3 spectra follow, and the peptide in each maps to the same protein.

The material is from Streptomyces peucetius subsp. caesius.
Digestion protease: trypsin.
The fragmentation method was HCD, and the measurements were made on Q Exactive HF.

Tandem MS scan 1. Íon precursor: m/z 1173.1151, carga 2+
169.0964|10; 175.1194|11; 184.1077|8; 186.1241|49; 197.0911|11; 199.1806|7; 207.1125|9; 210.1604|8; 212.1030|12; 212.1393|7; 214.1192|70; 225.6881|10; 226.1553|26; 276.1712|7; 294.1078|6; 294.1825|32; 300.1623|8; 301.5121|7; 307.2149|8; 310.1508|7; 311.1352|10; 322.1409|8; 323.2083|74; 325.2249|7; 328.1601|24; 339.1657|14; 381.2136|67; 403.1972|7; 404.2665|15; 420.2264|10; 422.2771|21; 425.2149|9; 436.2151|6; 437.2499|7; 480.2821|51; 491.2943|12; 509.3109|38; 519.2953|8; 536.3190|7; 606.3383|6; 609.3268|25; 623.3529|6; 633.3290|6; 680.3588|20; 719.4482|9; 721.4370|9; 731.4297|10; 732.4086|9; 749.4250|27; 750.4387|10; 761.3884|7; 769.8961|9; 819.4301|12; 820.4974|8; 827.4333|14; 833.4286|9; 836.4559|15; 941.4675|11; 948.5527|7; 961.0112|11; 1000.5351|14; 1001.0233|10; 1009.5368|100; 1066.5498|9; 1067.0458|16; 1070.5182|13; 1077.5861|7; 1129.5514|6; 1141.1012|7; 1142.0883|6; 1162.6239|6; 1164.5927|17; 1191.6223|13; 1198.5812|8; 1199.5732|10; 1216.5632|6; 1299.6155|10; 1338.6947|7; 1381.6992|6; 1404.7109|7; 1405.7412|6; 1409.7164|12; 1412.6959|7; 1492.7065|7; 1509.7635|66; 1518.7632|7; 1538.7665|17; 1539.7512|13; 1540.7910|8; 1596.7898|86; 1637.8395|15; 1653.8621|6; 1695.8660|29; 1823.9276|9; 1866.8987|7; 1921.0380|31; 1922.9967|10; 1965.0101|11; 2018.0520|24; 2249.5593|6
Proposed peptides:
1. NVNPPKVSPLTQENFAEVSFK, near certain
Annotation:
184.1077 → internal-NP-CO
186.1241 → a2+
197.0911 → b2-NH3+
212.1030 → internal-NP
214.1192 → b2+
226.1553 → internal-PK
276.1712 → y2-H2O+
294.1825 → y2+
300.1623 → a3+
310.1508 → b3-H2O+
311.1352 → b3-NH3+
323.2083 → internal-PPK
325.2249 → internal-PKV
328.1601 → b3+
381.2136 → y3+
422.2771 → internal-PPKV
425.2149 → b4+
437.2499 → internal-NPPK
480.2821 → y4+
509.3109 → internal-PPKVS
609.3268 → y5+
633.3290 → b6-NH3+
680.3588 → y6+
721.4370 → a7+
731.4297 → b7-H2O+
732.4086 → b7-NH3+
749.4250 → b7+
819.4301 → b8-NH3+
827.4333 → y7+
833.4286 → b15++
836.4559 → b8+
941.4675 → y8+
961.0112 → y17++
1000.5351 → y18-H2O++
1001.0233 → y18-NH3++
1009.5368 → y18++
1066.5498 → y19++
1067.0458 → y19++ isotope
1070.5182 → y9+
1164.5927 → p-NH3++
1198.5812 → y10+
1299.6155 → y11+
1412.6959 → y12+
1492.7065 → y13-NH3+
1509.7635 → y13+
1518.7632 → b14+
1596.7898 → y14+
1695.8660 → y15+
1823.9276 → y16+
1921.0380 → y17+
1965.0101 → b18+
2018.0520 → y18+

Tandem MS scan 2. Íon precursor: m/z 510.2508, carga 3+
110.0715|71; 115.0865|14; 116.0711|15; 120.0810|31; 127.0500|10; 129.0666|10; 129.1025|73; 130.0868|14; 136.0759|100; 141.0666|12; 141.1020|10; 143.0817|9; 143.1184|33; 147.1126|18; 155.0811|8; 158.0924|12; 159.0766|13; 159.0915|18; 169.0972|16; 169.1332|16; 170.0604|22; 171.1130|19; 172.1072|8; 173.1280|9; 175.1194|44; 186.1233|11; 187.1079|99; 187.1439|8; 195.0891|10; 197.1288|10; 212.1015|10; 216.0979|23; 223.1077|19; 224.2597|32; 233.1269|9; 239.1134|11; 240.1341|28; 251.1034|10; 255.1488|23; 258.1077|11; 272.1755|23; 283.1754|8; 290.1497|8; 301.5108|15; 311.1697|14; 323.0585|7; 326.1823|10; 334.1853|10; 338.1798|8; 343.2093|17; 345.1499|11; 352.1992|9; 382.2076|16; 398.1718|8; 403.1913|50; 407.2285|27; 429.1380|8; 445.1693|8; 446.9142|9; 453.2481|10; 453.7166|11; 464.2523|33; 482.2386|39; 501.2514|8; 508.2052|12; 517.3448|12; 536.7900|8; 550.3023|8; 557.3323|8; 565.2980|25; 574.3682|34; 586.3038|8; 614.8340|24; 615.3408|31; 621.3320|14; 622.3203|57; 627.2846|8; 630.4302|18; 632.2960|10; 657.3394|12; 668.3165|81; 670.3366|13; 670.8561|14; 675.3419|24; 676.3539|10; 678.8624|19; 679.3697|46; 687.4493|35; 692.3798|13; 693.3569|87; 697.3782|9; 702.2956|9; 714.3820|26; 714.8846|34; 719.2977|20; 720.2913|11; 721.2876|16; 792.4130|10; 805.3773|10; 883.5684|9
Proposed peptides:
1. YSQEAGTVAGTGPYK, near certain
Annotation:
129.1025 → y1-H2O+
130.0868 → y1-NH3+
136.0759 → Imm-Y
147.1126 → y1+
216.0979 → internal-GTG
223.1077 → a2+
251.1034 → b2+
258.1077 → internal-EAG
338.1798 → y7-H2O++
407.2285 → y3+
464.2523 → y4+
508.2052 → b4+
565.2980 → y5+
622.3203 → y6+
675.3419 → y7-H2O+
693.3569 → y7+
719.2977 → b7-H2O+
720.2913 → b7-NH3+
Another precursor seems to contribute: LTHWGSYR [z=2] - y1+ 175.1194, b3+ 352.1992, y4+ 482.2386, y5+ 668.3165, y6+ 805.3773

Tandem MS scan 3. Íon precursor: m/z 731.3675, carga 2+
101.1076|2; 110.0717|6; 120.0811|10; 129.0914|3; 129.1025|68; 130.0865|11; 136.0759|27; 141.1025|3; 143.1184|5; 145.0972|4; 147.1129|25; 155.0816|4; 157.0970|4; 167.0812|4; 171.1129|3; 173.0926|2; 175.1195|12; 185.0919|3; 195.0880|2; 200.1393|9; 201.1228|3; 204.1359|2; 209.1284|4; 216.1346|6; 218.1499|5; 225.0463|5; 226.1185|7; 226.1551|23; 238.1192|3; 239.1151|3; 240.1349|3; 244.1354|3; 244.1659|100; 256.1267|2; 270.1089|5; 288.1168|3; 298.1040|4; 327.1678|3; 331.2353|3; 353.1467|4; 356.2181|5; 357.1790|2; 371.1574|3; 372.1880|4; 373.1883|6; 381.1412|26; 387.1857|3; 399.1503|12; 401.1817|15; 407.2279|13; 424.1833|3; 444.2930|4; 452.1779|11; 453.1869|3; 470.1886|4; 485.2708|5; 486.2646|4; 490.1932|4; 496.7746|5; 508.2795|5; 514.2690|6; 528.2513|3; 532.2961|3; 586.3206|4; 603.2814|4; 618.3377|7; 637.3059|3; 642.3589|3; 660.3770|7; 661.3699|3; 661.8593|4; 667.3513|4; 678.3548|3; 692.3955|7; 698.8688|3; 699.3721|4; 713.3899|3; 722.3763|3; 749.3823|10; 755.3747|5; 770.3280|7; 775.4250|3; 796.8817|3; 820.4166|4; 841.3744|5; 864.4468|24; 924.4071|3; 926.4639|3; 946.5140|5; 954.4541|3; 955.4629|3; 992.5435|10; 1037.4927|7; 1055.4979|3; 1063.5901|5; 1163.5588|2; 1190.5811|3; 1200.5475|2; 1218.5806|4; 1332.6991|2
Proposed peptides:
1. [Gln->pyro-Glu]-QDATAKGDAITYPK, near certain
Annotation:
101.1076 → Imm-K
129.1025 → y1-H2O+
130.0865 → y1-NH3+
136.0759 → Imm-Y
145.0972 → internal-AT-CO
147.1129 → y1+
155.0816 → internal-AT-H2O
173.0926 → internal-AT
200.1393 → internal-AK
226.1551 → y2-H2O+
244.1659 → y2+
270.1089 → a3+
288.1168 → internal-DAT
298.1040 → b3+
357.1790 → internal-GDAI
371.1574 → a4+
372.1880 → internal-AKGD
381.1412 → b4-H2O+
399.1503 → b4+
407.2279 → y3+
452.1779 → b5-H2O+
470.1886 → b5+
496.7746 → y9++
508.2795 → y4+
528.2513 → b11++
532.2961 → y10++
618.3377 → y12++
637.3059 → b7-H2O+
692.3955 → y6+
770.3280 → b8+
841.3744 → b9+
864.4468 → y8+
926.4639 → a10+
954.4541 → b10+
955.4629 → b10+ isotope
992.5435 → y9+
1037.4927 → b11-H2O+
1055.4979 → b11+
1063.5901 → y10+
1200.5475 → b12-H2O+
1218.5806 → b12+
1332.6991 → y13-H2O+

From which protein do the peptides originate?
ABC transporter substrate-binding protein (OGH68_25845, A0ABY6IC16).

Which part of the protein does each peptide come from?
QDATAKGDAITYPK (209-222), YSQEAGTVAGTGPYK (223-237), NVNPPKVSPLTQENFAEVSFK (535-555).

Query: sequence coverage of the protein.
Coverage 9% (50/555 residues).